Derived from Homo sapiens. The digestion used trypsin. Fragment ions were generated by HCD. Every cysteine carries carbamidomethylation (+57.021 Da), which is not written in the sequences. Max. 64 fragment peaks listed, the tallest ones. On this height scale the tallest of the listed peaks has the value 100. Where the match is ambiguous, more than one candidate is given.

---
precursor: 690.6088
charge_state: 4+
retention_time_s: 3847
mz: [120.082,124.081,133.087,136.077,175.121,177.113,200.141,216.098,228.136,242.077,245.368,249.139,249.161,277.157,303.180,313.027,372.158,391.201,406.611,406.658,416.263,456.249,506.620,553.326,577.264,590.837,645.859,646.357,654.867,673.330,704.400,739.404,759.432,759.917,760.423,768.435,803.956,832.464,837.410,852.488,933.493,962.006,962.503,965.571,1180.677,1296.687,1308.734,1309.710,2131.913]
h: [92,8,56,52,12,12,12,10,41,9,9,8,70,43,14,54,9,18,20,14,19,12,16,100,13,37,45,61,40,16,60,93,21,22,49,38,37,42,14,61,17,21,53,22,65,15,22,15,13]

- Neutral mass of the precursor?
  The calculation (m/z − 1.00728) × 4 returns 2758.406 Da.

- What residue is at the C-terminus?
  That is arginine (R).

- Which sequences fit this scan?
  YLNIDAFGSDGAQVQSQLLWHLQR
Reliability: 0.99

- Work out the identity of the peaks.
  120.082  F immonium
136.077  Y immonium
175.121  y1
200.141  internal-LN-CO
216.098  internal-QS
228.136  internal-LN
249.161  a2
277.157  b2
303.180  y2
372.158  internal-DGAQ
391.201  b3
416.263  y3
456.249  internal-LNID
553.326  y4
590.837  y9 2+
645.859  y10-H2O 2+
646.357  y10-NH3 2+
654.867  y10 2+
673.330  b6-NH3
704.400  y11 2+
739.404  y5
759.432  y12-H2O 2+
759.917  y12-NH3 2+
768.435  y12 2+
803.956  y13 2+
832.464  y14 2+
837.410  b7
852.488  y6
933.493  y16 2+
962.006  y17 2+
965.571  y7
1180.677  y9
1308.734  y10

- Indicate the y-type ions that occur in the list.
  y1, y2, y3, y4, y5, y6, y7, y9, y10, y11, y12, y13, y14, y16 and y17.

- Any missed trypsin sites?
  Zero missed sites.